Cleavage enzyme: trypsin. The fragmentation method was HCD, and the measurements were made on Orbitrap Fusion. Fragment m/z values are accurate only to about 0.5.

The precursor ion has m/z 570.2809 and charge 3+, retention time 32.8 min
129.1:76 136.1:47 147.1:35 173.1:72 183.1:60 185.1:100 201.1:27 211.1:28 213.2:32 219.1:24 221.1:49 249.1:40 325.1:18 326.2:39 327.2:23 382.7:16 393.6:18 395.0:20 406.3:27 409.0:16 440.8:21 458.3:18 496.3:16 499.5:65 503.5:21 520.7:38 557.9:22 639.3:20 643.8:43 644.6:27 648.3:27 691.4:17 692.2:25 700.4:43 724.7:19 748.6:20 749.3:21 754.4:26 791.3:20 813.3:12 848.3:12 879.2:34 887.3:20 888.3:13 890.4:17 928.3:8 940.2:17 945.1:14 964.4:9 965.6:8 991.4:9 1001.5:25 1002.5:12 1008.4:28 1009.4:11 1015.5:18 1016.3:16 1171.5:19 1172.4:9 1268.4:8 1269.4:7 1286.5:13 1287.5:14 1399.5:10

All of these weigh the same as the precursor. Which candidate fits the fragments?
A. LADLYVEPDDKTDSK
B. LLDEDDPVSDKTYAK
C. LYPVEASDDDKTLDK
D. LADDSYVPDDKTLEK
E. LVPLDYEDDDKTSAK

E

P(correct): 99%
Fragment annotation: y1-H2O 129.1, imm. Y 136.1, y1 147.1, a2 185.1, y2-NH3 201.1, b2 213.2, y7²⁺ 382.7, y4 406.3, y13³⁺ 499.5, y11²⁺ 643.8, y12-H2O²⁺ 691.4, y12²⁺ 700.4, y13²⁺ 749.3, y9-NH3 991.4, y9 1008.4, y9+i 1009.4, y10 1171.5, y10+i 1172.4, y11-H2O 1268.4, y11-H2O+i 1269.4, y11 1286.5, y12 1399.5